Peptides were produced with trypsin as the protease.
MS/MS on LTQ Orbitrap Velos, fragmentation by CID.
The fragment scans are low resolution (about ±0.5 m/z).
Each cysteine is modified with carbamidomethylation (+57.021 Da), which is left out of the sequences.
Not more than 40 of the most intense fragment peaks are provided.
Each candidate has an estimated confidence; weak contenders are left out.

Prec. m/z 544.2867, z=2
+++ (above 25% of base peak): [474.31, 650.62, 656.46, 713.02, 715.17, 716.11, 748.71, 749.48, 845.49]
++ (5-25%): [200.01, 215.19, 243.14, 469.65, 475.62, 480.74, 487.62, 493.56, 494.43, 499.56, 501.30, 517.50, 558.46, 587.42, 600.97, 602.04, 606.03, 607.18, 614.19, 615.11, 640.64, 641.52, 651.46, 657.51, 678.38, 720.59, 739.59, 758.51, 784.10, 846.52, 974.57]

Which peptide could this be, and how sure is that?
#1 IEEELGAQAK	high

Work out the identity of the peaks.
474.31,y5
587.42,y6 +L
845.49,y8 +EE
974.57,y9 +E
487.62,y9 2+
243.14,b2 +IE
501.30,b4 +EE
614.19,b5 +L
215.19,a2
846.52,y8 isotope

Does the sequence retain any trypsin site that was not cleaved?
Missed cleavages: none.

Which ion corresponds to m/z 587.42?
m/z: 587.42 | Ion: y6 | Description: the last 6 residues (LGAQAK), charge 1+

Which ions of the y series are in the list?
y5, y6, y8 and y9.